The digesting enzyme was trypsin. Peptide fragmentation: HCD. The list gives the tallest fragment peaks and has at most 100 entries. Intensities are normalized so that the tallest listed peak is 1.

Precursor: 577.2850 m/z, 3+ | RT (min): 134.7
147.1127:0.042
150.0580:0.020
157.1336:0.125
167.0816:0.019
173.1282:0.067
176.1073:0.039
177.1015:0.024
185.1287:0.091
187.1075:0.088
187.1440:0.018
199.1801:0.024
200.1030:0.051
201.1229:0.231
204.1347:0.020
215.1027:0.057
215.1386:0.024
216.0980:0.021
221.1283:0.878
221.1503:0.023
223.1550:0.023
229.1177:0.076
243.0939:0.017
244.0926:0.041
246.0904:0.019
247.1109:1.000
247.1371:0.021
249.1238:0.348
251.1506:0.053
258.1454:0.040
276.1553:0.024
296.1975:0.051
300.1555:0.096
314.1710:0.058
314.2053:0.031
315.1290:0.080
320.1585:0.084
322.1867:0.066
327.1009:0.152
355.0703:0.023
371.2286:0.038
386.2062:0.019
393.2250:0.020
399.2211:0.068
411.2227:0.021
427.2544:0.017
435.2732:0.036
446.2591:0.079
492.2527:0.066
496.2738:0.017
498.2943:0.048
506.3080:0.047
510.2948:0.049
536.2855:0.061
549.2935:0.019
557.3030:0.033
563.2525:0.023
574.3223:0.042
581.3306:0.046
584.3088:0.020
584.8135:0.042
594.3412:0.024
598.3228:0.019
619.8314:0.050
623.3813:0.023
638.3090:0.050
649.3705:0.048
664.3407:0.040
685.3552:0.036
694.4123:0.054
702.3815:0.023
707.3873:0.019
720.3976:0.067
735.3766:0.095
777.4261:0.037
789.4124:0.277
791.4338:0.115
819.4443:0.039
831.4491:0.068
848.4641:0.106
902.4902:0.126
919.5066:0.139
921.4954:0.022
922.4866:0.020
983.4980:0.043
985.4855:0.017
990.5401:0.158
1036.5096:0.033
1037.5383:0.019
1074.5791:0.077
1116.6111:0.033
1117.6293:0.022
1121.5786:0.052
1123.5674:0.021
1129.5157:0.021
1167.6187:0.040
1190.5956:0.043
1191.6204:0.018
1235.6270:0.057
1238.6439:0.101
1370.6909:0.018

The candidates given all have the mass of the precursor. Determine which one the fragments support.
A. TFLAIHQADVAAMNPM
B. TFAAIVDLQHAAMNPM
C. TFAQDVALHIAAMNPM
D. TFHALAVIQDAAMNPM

C, that is, TFAQDVALHIAAMNPM.

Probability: 99%
Peak assignments:
  247.1109 y2
  221.1283 a2
  249.1238 b2
  1238.6439 b12
  320.1585 b3
  315.1290 internal AQD
  322.1867 internal ALH
  492.2527 b9 2+
  619.8314 b12 2+
  983.4980 b9
  1167.6187 b11
  435.2732 internal ALHI
  685.3552 b13 2+
  563.2525 b5
  584.3088 b11 2+
  150.0580 y1
  393.2250 internal HIAA